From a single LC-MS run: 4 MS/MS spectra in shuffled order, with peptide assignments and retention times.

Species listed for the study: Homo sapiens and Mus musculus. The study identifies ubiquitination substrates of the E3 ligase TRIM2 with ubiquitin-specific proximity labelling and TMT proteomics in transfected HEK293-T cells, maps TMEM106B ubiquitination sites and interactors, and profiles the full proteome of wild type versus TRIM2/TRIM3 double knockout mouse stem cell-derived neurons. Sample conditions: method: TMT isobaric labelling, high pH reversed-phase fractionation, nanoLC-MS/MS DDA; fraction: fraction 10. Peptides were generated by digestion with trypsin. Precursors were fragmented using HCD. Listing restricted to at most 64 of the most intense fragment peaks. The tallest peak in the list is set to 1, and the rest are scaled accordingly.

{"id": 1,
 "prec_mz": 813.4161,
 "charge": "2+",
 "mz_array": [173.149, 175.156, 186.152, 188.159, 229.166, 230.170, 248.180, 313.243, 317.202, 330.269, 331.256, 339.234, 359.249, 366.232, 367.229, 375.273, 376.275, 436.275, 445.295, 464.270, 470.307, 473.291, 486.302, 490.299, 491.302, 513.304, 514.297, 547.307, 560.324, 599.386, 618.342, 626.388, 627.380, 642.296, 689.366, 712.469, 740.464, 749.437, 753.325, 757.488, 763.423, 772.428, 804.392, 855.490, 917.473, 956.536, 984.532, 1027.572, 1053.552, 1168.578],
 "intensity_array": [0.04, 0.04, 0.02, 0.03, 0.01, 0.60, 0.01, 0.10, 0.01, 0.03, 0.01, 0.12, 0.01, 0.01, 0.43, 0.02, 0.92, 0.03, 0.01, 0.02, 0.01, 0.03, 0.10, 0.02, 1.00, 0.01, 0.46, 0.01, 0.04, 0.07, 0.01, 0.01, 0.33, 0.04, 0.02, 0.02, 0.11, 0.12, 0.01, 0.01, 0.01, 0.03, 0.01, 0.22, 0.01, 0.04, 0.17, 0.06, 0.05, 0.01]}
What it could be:
#1 [TMT6plex]-HFILDEC[Trioxidation]DK[TMT6plex] (confidence 90%)
Annotated peaks: 376.275: y1 +K[TMT6plex] | 491.302: y2 +D | 642.296: y3 +C[Trioxidation] | 367.229: b1 +[TMT6plex]-H | 514.297: b2 +F | 627.380: b3 +I | 740.464: b4 +L | 855.490: b5 +D | 984.532: b6 +E | 359.249: y1-NH3 | 473.291: y2-H2O | 753.325: y4-H2O | 339.234: a1 | 486.302: a2 | 599.386: a3 | 712.469: a4 | 956.536: a6 | 230.170: intact tag
RT (min): 58.2

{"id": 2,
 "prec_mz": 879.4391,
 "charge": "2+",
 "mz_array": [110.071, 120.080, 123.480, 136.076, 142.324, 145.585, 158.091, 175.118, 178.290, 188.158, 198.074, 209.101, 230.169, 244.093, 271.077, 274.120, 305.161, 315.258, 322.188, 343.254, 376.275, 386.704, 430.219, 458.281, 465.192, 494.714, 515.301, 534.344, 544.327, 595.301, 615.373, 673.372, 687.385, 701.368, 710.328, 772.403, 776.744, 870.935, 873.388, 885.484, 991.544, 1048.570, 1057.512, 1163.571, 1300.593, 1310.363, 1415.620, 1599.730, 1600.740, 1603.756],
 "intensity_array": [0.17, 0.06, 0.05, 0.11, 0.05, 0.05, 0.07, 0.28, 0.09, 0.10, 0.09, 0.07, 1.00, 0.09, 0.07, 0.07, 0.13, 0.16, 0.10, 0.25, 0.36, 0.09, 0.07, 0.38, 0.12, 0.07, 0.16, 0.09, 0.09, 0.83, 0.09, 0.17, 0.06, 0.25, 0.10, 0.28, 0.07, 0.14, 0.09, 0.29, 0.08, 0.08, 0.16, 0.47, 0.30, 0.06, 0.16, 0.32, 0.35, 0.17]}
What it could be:
#1 [TMT6plex]-IDNEALYDIC[Carbamidomethyl]FR (confidence 99%)
Annotated peaks: 175.118: y1 +R | 322.188: y2 +F | 595.301: y4 +IC[Carbamidomethyl] | 710.328: y5 +D | 873.388: y6 +Y | 1057.512: y8 +AL | 1300.593: y10 +NE | 1415.620: y11 +D | 343.254: b1 +[TMT6plex]-I | 458.281: b2 +D | 701.368: b4 +NE | 772.403: b5 +A | 885.484: b6 +L | 1163.571: b8 +YD | 158.091: y1-NH3 | 305.161: y2-NH3 | 465.192: y3-NH3 | 315.258: a1 | 544.327: a3 | 673.372: a4 | 870.935: parent-NH3++ | 244.093: internal NE | 274.120: internal IC[Carbamidomethyl] | 120.080: immonium F | 136.076: immonium Y | 230.169: intact tag
RT (min): 80.4

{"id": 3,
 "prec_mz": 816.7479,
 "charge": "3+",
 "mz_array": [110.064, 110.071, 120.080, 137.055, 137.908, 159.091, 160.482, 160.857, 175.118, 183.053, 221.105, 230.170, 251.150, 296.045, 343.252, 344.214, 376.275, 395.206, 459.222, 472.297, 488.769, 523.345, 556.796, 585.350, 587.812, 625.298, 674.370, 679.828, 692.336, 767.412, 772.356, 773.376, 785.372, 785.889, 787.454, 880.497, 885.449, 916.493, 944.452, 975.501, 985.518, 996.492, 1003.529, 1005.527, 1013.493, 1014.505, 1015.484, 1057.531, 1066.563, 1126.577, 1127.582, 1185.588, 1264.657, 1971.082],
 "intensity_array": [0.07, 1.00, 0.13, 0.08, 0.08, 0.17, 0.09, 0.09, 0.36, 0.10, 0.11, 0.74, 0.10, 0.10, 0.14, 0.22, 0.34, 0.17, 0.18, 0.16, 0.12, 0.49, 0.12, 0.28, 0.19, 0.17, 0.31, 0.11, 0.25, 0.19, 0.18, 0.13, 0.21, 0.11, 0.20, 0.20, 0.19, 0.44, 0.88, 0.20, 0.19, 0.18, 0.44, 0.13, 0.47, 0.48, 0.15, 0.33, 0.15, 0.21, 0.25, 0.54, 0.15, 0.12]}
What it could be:
#1 [TMT6plex]-NIQEDDLQHLQLFTEYGR (confidence 99%)
Annotated peaks: 175.118: y1 +R | 395.206: y3 +YG | 625.298: y5 +TE | 772.356: y6 +F | 885.449: y7 +L | 1013.493: y8 +Q | 1126.577: y9 +L | 996.492: y16++ | 344.214: b1 +[TMT6plex]-N | 585.350: b3 +IQ | 944.452: b6 +EDD | 1057.531: b7 +L | 1185.588: b8 +Q | 251.150: internal HL | 110.071: immonium H | 120.080: immonium F | 230.170: intact tag | 1014.505: y8 13C | 1127.582: y9 13C
RT (min): 79.7

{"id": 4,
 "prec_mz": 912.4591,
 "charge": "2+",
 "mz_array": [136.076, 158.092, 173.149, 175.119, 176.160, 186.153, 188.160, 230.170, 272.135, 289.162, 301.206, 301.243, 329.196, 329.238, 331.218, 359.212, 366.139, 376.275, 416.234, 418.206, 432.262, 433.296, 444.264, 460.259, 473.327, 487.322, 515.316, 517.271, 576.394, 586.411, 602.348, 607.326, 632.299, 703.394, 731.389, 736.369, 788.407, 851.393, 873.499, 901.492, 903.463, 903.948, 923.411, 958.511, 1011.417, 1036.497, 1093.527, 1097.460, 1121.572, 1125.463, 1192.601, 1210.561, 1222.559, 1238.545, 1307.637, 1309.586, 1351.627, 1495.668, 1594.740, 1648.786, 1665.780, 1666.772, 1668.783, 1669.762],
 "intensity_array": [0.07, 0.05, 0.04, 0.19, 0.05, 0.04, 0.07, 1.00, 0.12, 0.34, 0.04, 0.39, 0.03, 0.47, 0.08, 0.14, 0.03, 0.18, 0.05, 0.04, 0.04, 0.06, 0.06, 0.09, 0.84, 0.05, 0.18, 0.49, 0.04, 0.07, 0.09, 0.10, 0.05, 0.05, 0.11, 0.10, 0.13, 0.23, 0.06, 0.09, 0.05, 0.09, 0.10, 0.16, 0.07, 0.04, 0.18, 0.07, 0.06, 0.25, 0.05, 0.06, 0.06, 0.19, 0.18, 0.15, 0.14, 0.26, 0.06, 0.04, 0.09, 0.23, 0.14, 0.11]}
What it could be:
#1 [TMT6plex]-VWSEGLGYADVENR (confidence 99%)
Annotated peaks: 175.119: y1 +R | 289.162: y2 +N | 418.206: y3 +E | 517.271: y4 +V | 632.299: y5 +D | 923.411: y8 +GYA | 1036.497: y9 +L | 1093.527: y10 +G | 1222.559: y11 +E | 1309.586: y12 +S | 1495.668: y13 +W | 329.238: b1 +[TMT6plex]-V | 515.316: b2 +W | 602.348: b3 +S | 731.389: b4 +E | 788.407: b5 +G | 901.492: b6 +L | 958.511: b7 +G | 1121.572: b8 +Y | 1192.601: b9 +A | 1307.637: b10 +D | 158.092: y1-NH3 | 272.135: y2-NH3 | 301.243: a1 | 487.322: a2 | 703.394: a4 | 873.499: a6 | 903.463: parent-H2O++ | 903.948: parent-NH3++ | 136.076: immonium Y | 230.170: intact tag
RT (min): 67.4